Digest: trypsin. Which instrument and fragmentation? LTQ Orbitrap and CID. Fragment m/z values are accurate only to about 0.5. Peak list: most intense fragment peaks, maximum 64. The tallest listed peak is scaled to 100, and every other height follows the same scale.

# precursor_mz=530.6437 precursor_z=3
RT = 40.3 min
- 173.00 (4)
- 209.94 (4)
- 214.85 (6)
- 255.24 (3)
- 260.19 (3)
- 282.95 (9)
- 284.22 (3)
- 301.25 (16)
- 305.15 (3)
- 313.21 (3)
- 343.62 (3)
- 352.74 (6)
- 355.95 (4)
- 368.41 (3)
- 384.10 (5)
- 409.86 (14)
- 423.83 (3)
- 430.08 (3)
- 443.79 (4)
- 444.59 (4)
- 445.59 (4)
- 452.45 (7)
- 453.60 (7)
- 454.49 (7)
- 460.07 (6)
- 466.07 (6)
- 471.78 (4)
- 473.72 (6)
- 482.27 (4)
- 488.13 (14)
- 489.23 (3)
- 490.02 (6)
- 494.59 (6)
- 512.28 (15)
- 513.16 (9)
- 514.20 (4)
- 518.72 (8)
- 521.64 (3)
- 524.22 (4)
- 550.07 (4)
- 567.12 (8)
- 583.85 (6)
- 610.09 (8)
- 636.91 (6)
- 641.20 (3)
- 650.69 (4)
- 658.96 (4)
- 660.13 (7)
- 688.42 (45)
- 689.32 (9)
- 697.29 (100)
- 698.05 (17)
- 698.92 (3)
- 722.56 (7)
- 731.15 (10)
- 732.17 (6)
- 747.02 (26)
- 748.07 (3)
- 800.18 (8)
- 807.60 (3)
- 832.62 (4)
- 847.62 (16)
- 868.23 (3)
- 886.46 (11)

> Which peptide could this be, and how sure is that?
PVGTVIHNIETKPGK [0.99]

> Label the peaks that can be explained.
301.25 → y_3
352.74 → b_7++
409.86 → b_8++
443.79 → y_8++
512.28 → y_9++ or y_5-H2O
688.42 → y_13-H2O++
697.29 → y_13++
747.02 → y_14++
886.46 → y_8

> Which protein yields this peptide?
Large ribosomal subunit protein uL2 (rplB, A0A2T5IPC1), residues 136 to 150.

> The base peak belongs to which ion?
Assignment for m/z 697.29: y_13++, i.e. the last 13 residues (GTVIHNIETKPGK), charge 2+.